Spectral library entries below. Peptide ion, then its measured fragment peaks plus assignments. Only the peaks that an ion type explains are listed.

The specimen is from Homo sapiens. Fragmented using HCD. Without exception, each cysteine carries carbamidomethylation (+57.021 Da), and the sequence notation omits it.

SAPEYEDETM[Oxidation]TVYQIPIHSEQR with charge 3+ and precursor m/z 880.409
101.07 3 immonium Q
110.07 7 immonium H
131.08 13 a2
136.08 26 immonium Y
159.08 7 b2
173.13 4 int(TV-CO)
175.12 16 y1
199.11 21 int(PE-CO)
201.12 4 int(TV)
227.10 41 int(PE)
242.15 2 int(QI)
245.08 2 int(ED)
292.13 15 int(YQ)
303.18 14 y2
328.66 8 y5++
390.17 10 int(PEY)
433.73 19 y7++
490.27 4 y8++
519.25 11 y4
554.29 2 y9++
635.83 4 y10++
656.32 14 y5
769.39 2 y6
827.72 19 y20+++
866.45 100 y7
924.43 4 y15++
979.52 10 y8
981.97 4 y16++
1046.50 4 y17++
1090.56 2 y9-NH3
1107.58 8 y9
1128.01 11 y18++
1270.64 11 y10
Confidence: confident, 99%